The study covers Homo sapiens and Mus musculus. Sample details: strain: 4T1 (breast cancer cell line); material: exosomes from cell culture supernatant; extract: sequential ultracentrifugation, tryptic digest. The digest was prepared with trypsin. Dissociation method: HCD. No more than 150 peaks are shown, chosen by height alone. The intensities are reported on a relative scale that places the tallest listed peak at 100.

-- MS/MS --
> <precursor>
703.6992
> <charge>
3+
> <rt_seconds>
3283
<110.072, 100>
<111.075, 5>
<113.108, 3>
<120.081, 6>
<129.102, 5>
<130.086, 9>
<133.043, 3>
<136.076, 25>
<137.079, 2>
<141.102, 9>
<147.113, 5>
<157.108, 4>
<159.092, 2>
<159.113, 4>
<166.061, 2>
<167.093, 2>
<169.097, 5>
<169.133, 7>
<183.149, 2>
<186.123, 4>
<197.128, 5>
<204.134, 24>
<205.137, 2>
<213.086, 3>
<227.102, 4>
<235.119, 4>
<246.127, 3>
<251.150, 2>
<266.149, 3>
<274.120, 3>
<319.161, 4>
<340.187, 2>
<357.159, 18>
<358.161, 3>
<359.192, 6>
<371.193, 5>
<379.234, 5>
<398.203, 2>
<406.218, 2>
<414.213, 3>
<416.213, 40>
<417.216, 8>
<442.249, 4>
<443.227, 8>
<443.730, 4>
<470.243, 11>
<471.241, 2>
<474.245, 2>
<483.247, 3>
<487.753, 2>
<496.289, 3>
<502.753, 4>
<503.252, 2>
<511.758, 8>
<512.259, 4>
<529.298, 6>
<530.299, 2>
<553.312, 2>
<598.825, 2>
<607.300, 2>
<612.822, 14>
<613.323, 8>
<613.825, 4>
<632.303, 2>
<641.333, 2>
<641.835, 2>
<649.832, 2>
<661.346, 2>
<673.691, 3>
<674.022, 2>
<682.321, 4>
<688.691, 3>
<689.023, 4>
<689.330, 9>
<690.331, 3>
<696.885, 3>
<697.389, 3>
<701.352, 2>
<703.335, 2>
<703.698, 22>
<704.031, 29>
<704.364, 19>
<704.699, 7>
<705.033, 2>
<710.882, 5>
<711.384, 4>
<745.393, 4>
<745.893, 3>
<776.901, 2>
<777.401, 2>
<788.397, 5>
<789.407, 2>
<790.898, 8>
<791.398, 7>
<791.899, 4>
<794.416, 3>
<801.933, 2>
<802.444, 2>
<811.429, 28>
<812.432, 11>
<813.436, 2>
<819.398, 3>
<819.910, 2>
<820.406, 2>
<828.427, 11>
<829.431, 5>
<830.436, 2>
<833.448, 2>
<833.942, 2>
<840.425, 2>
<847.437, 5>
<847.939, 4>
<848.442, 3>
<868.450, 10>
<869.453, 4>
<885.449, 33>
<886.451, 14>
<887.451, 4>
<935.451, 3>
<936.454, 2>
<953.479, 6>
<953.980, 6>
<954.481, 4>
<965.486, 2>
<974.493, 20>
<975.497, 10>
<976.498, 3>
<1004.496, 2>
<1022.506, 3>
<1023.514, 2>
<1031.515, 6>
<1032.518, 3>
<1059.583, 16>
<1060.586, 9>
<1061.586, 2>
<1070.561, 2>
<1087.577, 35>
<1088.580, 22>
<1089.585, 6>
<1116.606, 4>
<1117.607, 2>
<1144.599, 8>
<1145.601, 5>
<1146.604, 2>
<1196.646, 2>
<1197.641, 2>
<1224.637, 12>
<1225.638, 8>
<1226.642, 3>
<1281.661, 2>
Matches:
  RPIELSDYIHPVC(+57.02)LPD(+57.02)K: weak
  RPIELSDYIHPVC(+57.02)LPDK(+57.02): very weak
Same sequence; the site is what is uncertain.
Fragment ions for the first candidate: 110.072 -> imm(H), 111.075 -> imm(H) M+1, 129.102 -> y1-H2O, 130.086 -> y1-NH3, 133.043 -> imm(C(cam)), 136.076 -> imm(Y), 137.079 -> imm(Y) M+1, 147.113 -> y1, 169.133 -> internal-PV-CO, 197.128 -> internal-PV, 235.119 -> internal-HP, 246.127 -> internal-C(+57.02)L-CO, 251.150 -> internal-IH, 274.120 -> internal-C(+57.02)L, 319.161 -> y2, 340.187 -> internal-PIE, 357.159 -> internal-PVC(+57.02), 358.161 -> internal-PVC(+57.02) M+1, 398.203 -> y3-H2O, 406.218 -> b7^2, 414.213 -> internal-YIH, 416.213 -> y3, 417.216 -> y3 M+1, 443.227 -> y7^2, 443.730 -> y7^2 M+1, 470.243 -> internal-PVC(+57.02)L, 471.241 -> internal-PVC(+57.02)L M+1, 487.753 -> b8^2, 496.289 -> b4, 502.753 -> y8-H2O^2, 503.252 -> y8-H2O^2 M+1, 511.758 -> y8^2, 512.259 -> y8^2 M+1, 529.298 -> y4, 530.299 -> y4 M+1, 612.822 -> b10^2, 613.323 -> b10^2 M+1, 613.825 -> b10^2 M+2, 649.832 -> y10^2, 661.346 -> b11^2, 689.330 -> y5, 690.331 -> y5 M+1, 703.698 -> parent^3, 704.031 -> parent^3 M+1, 704.364 -> parent^3 M+2, 704.699 -> parent^3 M+3, 710.882 -> b12^2, 711.384 -> b12^2 M+1, 788.397 -> y6, 789.407 -> y6 M+1, 790.898 -> b13^2, 791.398 -> b13^2 M+1, 791.899 -> b13^2 M+2, 811.429 -> b7, 812.432 -> b7 M+1, 813.436 -> b7 M+2, 847.437 -> b14^2, 847.939 -> b14^2 M+1, 848.442 -> b14^2 M+2, 885.449 -> y7, 886.451 -> y7 M+1, 887.451 -> y7 M+2, 974.493 -> b8, 975.497 -> b8 M+1, 976.498 -> b8 M+2, 1004.496 -> y8-H2O, 1022.506 -> y8, 1023.514 -> y8 M+1, 1059.583 -> a9, 1060.586 -> a9 M+1, 1061.586 -> a9 M+2, 1087.577 -> b9, 1088.580 -> b9 M+1, 1089.585 -> b9 M+2, 1196.646 -> a10, 1197.641 -> a10 M+1, 1224.637 -> b10, 1225.638 -> b10 M+1, 1226.642 -> b10 M+2